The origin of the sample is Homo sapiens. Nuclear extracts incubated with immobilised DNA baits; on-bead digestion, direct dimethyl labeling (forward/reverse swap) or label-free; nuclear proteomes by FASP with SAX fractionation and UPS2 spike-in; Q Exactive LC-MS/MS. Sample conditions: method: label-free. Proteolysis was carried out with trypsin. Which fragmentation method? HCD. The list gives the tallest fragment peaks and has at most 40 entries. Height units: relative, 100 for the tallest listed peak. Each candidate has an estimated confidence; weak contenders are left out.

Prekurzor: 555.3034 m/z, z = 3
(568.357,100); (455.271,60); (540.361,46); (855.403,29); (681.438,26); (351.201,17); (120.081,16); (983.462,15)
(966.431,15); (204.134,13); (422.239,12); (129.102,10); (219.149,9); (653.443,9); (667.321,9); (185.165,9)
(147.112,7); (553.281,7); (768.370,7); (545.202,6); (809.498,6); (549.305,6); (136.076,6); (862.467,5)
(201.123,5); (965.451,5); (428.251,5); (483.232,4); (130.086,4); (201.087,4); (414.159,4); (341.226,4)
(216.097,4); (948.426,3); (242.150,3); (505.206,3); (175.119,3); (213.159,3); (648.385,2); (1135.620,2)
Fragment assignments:
- 120.081: F immonium
- 129.102: y1-H2O
- 130.086: y1-NH3
- 147.112: y1
- 204.134: y2
- 216.097: internal QS
- 242.150: internal LQ
- 341.226: b3
- 351.201: y3
- 422.239: y4
- 455.271: b4
- 483.232: y9-H2O 2+
- 540.361: a5
- 553.281: y5
- 568.357: b5
- 653.443: a6
- 667.321: y6
- 681.438: b6
- 768.370: y7
- 809.498: b7
- 855.403: y8
- 965.451: y9-H2O
- 966.431: y9-NH3
- 983.462: y9
Possible sequences:
1) RALNILQSTNMAFGK, probability 99%
Mods: none
Calculated monoisotopic mass: 1662.8876 Da
Backbone bonds with an ion: 12 of 14
From protein: Replication factor C subunit 5 (RFC5, P40937)
Taxon: Homo sapiens
Order taken from the database: R1-L3